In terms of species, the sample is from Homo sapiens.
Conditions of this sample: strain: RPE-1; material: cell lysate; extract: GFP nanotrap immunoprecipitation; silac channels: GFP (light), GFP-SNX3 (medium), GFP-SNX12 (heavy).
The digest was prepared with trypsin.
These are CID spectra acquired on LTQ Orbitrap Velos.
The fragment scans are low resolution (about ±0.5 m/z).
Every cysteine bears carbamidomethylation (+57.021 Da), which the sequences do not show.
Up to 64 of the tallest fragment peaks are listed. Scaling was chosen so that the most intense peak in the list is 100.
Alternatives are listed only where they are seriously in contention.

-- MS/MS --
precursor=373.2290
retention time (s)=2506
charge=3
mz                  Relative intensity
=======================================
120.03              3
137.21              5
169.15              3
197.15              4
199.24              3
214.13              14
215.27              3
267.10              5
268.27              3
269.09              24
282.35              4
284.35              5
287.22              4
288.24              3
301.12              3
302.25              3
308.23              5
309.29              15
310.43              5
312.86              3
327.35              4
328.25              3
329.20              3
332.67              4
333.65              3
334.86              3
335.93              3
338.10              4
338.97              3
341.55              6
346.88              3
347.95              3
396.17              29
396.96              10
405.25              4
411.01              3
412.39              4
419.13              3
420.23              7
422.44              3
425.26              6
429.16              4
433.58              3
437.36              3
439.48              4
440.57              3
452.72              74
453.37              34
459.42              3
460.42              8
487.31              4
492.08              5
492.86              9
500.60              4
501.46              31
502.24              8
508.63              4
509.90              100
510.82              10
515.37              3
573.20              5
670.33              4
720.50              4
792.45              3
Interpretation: VNLAFK(+8.01)QPGK(+8.01) [0.99]
Mods: a heavy SILAC label on K6 and a heavy SILAC label on K10
Formula: C39[13C]12H84N10[15N]4O13
Precursor mass error: +2.3 ppm
Backbone bonds with an ion: 6 of 9
Source protein: Vacuolar protein sorting-associated protein 26A (VPS26A, O75436)
Location: 52-61
Organism: Homo sapiens
Stretches of unproven order: F5-K6, P8-K10
Peak labels:
120.03 → imm(F)
214.13 → b2
309.29 → y3
327.35 → b3
396.17 → y7++ or b7-H2O++
437.36 → y4
452.72 → y8++
509.90 → y9++
720.50 → y6